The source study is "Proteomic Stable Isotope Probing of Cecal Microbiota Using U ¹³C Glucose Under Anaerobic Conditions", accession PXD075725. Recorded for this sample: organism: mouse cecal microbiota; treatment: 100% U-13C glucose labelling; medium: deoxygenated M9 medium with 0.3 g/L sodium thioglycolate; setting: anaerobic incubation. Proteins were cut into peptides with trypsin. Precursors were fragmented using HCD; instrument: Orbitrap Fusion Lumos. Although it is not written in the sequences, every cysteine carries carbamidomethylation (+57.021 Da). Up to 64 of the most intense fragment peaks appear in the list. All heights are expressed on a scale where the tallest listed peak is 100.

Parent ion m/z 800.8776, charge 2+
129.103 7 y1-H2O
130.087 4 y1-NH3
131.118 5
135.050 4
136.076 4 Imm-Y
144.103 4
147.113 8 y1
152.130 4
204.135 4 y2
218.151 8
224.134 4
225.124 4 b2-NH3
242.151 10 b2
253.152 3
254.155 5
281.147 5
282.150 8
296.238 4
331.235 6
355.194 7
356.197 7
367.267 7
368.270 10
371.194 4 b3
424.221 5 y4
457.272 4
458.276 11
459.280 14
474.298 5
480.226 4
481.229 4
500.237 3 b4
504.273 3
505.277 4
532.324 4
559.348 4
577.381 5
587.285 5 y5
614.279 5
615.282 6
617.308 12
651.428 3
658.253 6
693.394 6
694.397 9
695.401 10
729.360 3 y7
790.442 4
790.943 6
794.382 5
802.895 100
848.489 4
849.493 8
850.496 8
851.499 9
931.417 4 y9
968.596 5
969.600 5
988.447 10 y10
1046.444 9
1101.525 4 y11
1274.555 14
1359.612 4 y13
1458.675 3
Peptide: IQEELGSDAAYGYGK (high, 99%)
PTMs: none
Calculated monoisotopic mass: 1599.7417 Da
Mass error: -0.6 ppm
Matched intensity: 18%
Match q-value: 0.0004